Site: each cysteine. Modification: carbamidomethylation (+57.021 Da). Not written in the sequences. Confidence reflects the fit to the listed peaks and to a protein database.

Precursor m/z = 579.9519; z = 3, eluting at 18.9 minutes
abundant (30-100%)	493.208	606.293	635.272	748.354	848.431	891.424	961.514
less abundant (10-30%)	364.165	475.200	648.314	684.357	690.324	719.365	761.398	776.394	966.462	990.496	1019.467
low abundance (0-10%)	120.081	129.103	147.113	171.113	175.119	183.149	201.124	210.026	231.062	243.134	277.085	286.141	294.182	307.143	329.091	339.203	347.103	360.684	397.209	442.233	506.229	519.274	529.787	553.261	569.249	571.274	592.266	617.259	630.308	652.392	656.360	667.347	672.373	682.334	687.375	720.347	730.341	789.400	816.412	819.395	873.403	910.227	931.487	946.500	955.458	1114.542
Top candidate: KTEM[+15.9949]EIVDGLIEGCK, near certain
PTMs: oxidation on M4 | Molecular formula: C72H124N18O27S2 | Monoisotopic mass: 1736.8325 Da | Error: +0.8 ppm | Intensity explained: 57% | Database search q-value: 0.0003 | Measured neutral mass: 1736.834 Da
Peak labels: 748.354 b6, 606.293 y5, 891.424 y8, 635.272 b5, 493.208 y4, 776.394 y7, 364.165 y3, 1019.467 b9, 684.357 b6-CH4SO, 475.200 y4-H2O, 690.324 y12^2, 990.496 y9, 617.259 b5-H2O, 571.274 b5-CH4SO, 1114.542 b10-H2O, 506.229 b4, 873.403 y8-H2O, 307.143 y2, 129.103 y1-H2O, 286.141 internal DGL, 730.341 b6-H2O, 147.113 y1, 347.103 internal EGC, 442.233 b4-CH4SO, 171.113 internal GL, 243.134 internal EI, 329.091 internal EGC-H2O, 277.085 internal EM[+15.9949]

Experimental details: Digested with trypsin.